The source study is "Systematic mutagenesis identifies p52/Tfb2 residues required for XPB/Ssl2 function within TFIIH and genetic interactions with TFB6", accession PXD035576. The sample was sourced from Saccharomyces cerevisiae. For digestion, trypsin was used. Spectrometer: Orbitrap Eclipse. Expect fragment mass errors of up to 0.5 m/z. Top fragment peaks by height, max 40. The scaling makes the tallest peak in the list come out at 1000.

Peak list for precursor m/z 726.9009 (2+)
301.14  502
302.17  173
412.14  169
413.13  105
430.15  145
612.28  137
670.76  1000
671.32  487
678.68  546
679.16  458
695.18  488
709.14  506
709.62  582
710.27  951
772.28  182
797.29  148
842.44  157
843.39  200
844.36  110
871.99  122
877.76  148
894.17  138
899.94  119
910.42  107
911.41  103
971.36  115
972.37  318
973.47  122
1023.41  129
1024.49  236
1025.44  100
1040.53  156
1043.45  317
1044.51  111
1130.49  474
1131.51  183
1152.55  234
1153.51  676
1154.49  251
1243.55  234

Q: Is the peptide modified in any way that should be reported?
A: No modification to report.

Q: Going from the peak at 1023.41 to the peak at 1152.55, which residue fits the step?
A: The gap equals 129.14 and corresponds to glutamate (E), which has a residue mass of 129.04.

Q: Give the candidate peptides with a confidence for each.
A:
  LPLSAEADIIEPGK [99%]

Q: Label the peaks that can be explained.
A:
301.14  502 y3
302.17  173 none
412.14  169 y4-H2O
413.13  105 none
430.15  145 y4
612.28  137 none
670.76  1000 y13++
671.32  487 none
678.68  546 none
679.16  458 none
695.18  488 none
709.14  506 none
709.62  582 none
710.27  951 none
772.28  182 none
797.29  148 b8
842.44  157 y8
843.39  200 none
844.36  110 none
871.99  122 none
877.76  148 none
894.17  138 none
899.94  119 none
910.42  107 b9
911.41  103 none
971.36  115 y9
972.37  318 none
973.47  122 none
1023.41  129 b10
1024.49  236 y10-H2O
1025.44  100 y10-H2O iso1
1040.53  156 none
1043.45  317 none
1044.51  111 none
1130.49  474 none
1131.51  183 none
1152.55  234 b11
1153.51  676 none
1154.49  251 none
1243.55  234 none

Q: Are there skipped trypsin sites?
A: There are none.